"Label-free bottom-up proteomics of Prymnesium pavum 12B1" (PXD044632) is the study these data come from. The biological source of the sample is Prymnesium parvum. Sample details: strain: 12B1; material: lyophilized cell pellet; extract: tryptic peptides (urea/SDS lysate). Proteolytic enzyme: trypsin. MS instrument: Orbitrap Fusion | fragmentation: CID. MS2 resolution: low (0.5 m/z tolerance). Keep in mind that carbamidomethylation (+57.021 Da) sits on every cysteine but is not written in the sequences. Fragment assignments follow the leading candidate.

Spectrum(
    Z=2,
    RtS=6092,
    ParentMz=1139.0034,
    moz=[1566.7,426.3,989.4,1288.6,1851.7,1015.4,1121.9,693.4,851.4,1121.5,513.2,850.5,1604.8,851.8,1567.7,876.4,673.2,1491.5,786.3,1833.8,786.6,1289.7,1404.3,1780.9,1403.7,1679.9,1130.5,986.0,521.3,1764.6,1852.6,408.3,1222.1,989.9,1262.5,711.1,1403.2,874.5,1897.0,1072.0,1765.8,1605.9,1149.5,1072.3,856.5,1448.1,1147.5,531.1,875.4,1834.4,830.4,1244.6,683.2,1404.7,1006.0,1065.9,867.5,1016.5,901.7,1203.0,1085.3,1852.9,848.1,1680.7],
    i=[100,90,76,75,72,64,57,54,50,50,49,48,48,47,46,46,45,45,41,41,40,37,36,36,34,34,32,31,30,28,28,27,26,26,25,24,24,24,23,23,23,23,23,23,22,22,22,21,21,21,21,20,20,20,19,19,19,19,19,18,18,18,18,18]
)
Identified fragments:
- y4, 426.3
- y5, 513.2
- y6, 673.2
- y7, 786.3
- y8, 901.7
- y9, 1015.4
- y11, 1288.6
- y12, 1403.7
- y13, 1566.7
- y14, 1679.9
- y15, 1780.9
- b6, 711.1
- b7, 874.5
- b8, 989.4
- b9, 1149.5
- b10, 1262.5
- b12, 1491.5
- b13, 1604.8
- b14, 1764.6
- b15, 1851.7
- y4-H2O, 408.3
- b6-H2O, 693.4
- b7-H2O, 856.5
- b10-H2O, 1244.6
- b15-H2O, 1833.8
- a6, 683.2
- y9 isotope, 1016.5
- y11 isotope, 1289.7
- y13 isotope, 1567.7
- b13 isotope, 1605.9
- y14 isotope, 1680.7
- b15 isotope, 1852.6
Proposed sequence: MHIDTLYDCLNDLCSPPGR
Confidence: 0.99
Alternative assignments: none found
Chemical formula: C95H149N27O32S3
Calculated monoisotopic mass: 2276.0024 Da
Precursor mass error: -4.5 ppm
Bonds covered: 12 of 18
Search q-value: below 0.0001
Protein's organism: Prymnesium parvum
Precursor neutral mass: 2275.992 Da
Stretches of unproven order: M1-D4, P16-R19